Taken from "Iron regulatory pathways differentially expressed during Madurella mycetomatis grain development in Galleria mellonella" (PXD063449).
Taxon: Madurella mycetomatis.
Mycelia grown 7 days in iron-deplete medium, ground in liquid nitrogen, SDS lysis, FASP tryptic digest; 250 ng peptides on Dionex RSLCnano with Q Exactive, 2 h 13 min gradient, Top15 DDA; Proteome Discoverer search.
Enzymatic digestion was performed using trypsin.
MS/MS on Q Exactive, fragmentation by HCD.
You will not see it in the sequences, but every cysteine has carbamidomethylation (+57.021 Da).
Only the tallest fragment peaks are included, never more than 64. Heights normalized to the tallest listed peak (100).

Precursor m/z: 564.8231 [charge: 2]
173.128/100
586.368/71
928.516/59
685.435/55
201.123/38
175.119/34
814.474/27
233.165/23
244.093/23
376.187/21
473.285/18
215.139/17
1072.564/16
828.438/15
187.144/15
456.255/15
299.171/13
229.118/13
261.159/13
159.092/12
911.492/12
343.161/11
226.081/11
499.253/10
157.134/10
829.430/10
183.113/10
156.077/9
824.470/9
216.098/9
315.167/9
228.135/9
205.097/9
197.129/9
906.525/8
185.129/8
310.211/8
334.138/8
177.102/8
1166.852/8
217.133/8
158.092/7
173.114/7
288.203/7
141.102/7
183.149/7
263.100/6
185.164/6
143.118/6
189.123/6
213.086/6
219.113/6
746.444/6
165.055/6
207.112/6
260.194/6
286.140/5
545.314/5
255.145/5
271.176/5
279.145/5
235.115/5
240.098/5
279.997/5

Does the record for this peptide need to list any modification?
No modifications to list.

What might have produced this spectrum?
SLNEVLNALR (confidence 99%)

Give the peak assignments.
157.134 -> int AL-CO, 158.092 -> y1-NH3, 173.128 -> a2, 175.119 -> y1, 183.113 -> b2-H2O, 185.129 -> int AL, 201.123 -> b2, 216.098 -> int NE-CO, 226.081 -> int NE-H2O, 228.135 -> int LN, 229.118 -> int EV, 244.093 -> int NE, 271.176 -> y2-NH3, 288.203 -> y2, 299.171 -> int LNA, 315.167 -> b3, 343.161 -> int NEV, 456.255 -> y4-NH3, 473.285 -> y4, 586.368 -> y5, 685.435 -> y6, 814.474 -> y7, 911.492 -> y8-NH3, 928.516 -> y8

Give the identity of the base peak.
Identity of m/z 173.128: a2 - the first 2 residues (SL), charge 1+, minus CO.

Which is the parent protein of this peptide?
Transducin beta-like protein 3 (MMYC01_205131, A0A175W5K0), residues 850 to 859.

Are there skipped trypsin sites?
No missed sites.

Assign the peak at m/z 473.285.
m/z 473.285 is y4: the last 4 residues (NALR), charge 1+.